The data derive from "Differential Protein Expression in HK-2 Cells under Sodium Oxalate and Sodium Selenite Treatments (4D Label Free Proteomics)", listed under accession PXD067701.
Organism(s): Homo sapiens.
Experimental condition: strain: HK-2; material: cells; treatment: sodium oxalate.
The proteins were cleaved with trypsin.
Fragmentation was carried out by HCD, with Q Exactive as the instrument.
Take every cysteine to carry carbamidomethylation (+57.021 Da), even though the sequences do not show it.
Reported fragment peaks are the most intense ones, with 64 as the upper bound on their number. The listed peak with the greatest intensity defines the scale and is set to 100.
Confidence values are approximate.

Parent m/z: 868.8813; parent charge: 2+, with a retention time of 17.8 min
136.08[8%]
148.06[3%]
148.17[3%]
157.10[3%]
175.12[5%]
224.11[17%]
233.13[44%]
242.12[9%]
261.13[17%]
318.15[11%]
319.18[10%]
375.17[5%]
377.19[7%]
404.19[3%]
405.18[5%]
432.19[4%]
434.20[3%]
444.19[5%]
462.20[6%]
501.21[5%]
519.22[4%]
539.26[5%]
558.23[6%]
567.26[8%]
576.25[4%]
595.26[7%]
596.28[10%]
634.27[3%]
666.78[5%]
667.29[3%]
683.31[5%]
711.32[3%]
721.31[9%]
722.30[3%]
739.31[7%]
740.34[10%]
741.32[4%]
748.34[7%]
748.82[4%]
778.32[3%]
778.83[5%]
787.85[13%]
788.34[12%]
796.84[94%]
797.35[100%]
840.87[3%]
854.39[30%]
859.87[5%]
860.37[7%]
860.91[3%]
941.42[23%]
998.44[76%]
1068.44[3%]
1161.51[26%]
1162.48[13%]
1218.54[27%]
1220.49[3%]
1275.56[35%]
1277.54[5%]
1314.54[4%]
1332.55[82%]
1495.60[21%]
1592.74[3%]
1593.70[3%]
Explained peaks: 175.12 [y1 +R], 319.18 [y3 +GS], 539.26 [y5 +GY], 596.28 [y6 +G], 683.31 [y7 +S], 740.34 [y8 +G], 797.35 [y9 +G], 854.39 [y10 +G], 941.42 [y11 +S], 998.44 [y12 +G], 1161.51 [y13 +Y], 1218.54 [y14 +G], 1275.56 [y15 +G], 1332.55 [y16 +G], 666.78 [y16(2+)], 1495.60 [y17 +Y], 796.84 [y18(2+) +P], 242.12 [b3 +GSP], 405.18 [b4 +Y], 462.20 [b5 +G], 519.22 [b6 +G], 576.25 [b7 +G], 739.31 [b8 +Y], 1314.54 [y16-H2O], 787.85 [y18-H2O(2+)], 788.34 [y18-NH3(2+)], 224.11 [b3-H2O], 444.19 [b5-H2O], 501.21 [b6-H2O], 558.23 [b7-H2O], 721.31 [b8-H2O], 778.32 [b9-H2O], 377.19 [a4], 859.87 [p-H2O(2+)], 860.37 [p-NH3(2+)], 233.13 [PY-CO internal], 261.13 [PY internal], 318.15 [PYG internal], 432.19 [PYGGG internal], 595.26 [PYGGGY internal], 136.08 [imm Y]
Sequence: GSPYGGGYGSGGGSGGYGSR [confident]
Modified residues: none; Molecular formula: C72H101N23O28; Cleavages seen: 16 of 19; Protein match: Heterogeneous nuclear ribonucleoprotein A3 (HNRNPA3, P51991); Observed mass: 1735.748 Da; Order not fixed by the main ion series: G1-S2, G16-Y17, G18-S19